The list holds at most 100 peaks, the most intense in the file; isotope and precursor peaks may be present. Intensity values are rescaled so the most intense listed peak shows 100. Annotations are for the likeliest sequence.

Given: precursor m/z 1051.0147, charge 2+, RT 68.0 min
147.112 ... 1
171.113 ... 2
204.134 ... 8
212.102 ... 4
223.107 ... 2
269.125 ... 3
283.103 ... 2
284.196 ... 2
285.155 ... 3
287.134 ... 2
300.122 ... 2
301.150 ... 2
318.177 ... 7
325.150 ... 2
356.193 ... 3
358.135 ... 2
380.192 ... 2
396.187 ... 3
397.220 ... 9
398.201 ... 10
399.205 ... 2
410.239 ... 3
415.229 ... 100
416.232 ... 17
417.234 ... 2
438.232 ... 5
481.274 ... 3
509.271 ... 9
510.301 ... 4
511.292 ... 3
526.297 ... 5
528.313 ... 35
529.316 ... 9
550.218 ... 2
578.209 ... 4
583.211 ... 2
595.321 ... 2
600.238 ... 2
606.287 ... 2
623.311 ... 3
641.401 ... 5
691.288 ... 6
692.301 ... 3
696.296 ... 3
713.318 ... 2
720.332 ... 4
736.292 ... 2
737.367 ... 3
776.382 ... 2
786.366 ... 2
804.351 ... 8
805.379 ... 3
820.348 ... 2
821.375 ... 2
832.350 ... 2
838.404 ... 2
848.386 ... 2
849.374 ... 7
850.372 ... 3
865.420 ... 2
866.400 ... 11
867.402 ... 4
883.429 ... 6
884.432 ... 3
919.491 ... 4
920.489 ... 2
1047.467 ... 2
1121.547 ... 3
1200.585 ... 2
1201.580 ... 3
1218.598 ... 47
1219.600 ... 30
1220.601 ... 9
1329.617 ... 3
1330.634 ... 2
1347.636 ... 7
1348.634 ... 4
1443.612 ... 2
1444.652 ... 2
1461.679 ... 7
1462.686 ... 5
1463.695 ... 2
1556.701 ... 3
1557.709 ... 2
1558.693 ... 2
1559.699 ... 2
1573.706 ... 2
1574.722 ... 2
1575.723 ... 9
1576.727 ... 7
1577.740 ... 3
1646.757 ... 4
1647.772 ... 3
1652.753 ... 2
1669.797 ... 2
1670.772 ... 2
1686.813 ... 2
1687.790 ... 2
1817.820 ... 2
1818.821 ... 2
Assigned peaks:
y1 +K: 147.112
y2 +G: 204.134
y3 +N: 318.177
y4 +P: 415.229
y5 +L: 528.313
y6 +I: 641.401
y8 +DY: 919.491
y10 +SD: 1121.547
y11 +P: 1218.598
y12 +E: 1347.636
y13 +N: 1461.679
y14 +N: 1575.723
y15 +A: 1646.757
y17 +GN: 1817.820
b2 +GL: 171.113
b3 +L: 284.196
b6 +GNA: 526.297
b9 +NNE: 883.429
b15: 1573.706
y3-NH3: 301.150
y4-H2O: 397.220
y4-NH3: 398.201
y11-H2O: 1200.585
y11-NH3: 1201.580
y12-H2O: 1329.617
y13-NH3: 1444.652
y14-NH3: 1558.693
b5-NH3: 438.232
b6-NH3: 509.271
b7-NH3: 623.311
b9-H2O: 865.420
b9-NH3: 866.400
b14-NH3: 1443.612
internal PN: 212.102
internal PNG: 269.125
internal LGN: 285.155
internal LGNA: 356.193
internal NNE: 358.135
internal PSDDY: 578.209
internal PSDDYI: 691.288
y4-NH3 iso1: 399.205
y4 iso1: 416.232
y4 iso2: 417.234
y5 iso1: 529.316
b9-NH3 iso1: 867.402
b9 iso1: 884.432
y8 iso1: 920.489
y11 iso1: 1219.600
y11 iso2: 1220.601
y12 iso1: 1348.634
y13 iso1: 1462.686
y13 iso2: 1463.695
y14-NH3 iso1: 1559.699
b15 iso1: 1574.722
y14 iso1: 1576.727
y14 iso2: 1577.740
y15 iso1: 1647.772
y17 iso1: 1818.821
Best match: GLLGNANNEPSDDYILPNGK (prob. 99%)
Modifications: none
Molecular formula: C90H141N25O33
Theoretical neutral mass: 2100.0124 Da
Bond coverage: 15 of 19
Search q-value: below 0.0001
Neutral mass: 2100.015 Da
Order not shown by the fragments: G1-L2, G4-N5, S11-D12, D13-Y14

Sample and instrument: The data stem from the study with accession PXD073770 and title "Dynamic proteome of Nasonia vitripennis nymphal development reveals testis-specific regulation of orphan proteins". The sample material stems from Nasonia vitripennis. The sample was digested using trypsin. The mass spectrometer was Q Exactive HF.